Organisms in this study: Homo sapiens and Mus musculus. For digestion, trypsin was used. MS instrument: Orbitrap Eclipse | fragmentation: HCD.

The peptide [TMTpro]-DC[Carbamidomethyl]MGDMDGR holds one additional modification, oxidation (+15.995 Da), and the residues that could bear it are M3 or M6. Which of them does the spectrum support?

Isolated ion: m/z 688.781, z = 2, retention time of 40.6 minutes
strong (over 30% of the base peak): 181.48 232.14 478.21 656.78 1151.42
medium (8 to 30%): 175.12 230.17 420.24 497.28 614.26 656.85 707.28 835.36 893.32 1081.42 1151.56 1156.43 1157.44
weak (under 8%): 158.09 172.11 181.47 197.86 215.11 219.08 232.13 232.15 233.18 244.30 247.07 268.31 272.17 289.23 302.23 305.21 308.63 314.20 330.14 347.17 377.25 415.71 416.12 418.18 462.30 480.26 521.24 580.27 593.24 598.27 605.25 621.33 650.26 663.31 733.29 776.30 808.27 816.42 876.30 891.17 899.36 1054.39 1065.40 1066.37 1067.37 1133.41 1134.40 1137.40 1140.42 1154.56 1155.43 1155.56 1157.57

The location is M3: [TMTpro]-DC[Carbamidomethyl]M[Oxidation]GDMDGR. Take y4 at 478.21, y5 at 593.24 and y6 at 650.26: this evidence fits M3 and not M6.

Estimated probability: 99%
Fragment ions:
158.09  y1-NH3
175.12  y1
215.11  y2-NH3
232.14  y2
305.21  whole tag
330.14  y3-NH3
347.17  y3
420.24  b1
478.21  y4
580.27  b2
593.24  y5
650.26  y6
656.78  precursor-CH4SO 2+
663.31  b3-CH4SO
733.29  y7-CH4SO
835.36  b5-CH4SO
893.32  y8-CH4SO
899.36  b5
1081.42  b7-CH4SO